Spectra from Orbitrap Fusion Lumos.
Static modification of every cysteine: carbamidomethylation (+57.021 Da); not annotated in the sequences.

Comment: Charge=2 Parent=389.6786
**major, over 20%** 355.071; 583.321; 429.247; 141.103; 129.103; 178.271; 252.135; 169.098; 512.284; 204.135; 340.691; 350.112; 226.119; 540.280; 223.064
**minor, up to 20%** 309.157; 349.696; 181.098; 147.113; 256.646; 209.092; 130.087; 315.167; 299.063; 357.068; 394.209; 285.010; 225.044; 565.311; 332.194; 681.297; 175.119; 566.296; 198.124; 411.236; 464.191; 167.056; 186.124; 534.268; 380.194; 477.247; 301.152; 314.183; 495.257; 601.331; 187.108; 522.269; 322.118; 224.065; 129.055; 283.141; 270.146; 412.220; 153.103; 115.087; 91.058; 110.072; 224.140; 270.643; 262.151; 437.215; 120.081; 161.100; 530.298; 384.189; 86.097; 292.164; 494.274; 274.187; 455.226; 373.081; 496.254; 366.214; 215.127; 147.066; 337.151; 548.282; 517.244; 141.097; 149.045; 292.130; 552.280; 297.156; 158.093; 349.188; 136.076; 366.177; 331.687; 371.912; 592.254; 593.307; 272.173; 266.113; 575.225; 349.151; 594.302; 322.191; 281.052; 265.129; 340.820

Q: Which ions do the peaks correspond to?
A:
mz,ion
147.113,y1 +K
681.297,y6
252.135,b3 +PGP
380.194,b4 +Q
129.103,y1-H2O
130.087,y1-NH3
429.247,y4-H3PO4
215.127,y4-H3PO4²⁺
583.321,y6-H3PO4
292.164,y6-H3PO4²⁺
534.268,b6-H3PO4
224.140,a3
340.691,precursor-H3PO4²⁺
283.141,internal GPQ
297.156,internal PQA

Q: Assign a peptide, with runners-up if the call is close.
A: PGPQAT(ph)K
Reliability: firm, 99%
Next best: -

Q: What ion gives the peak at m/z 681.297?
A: The ion observed at m/z 681.297 is y6. It represents the last 6 residues (GPQATK), charge 1+.

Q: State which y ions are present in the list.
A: y1 and y6.

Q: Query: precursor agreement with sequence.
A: The calculated m/z equals 389.6784; accordingly, the error equals +0.5 ppm.

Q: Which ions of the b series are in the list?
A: b3 and b4.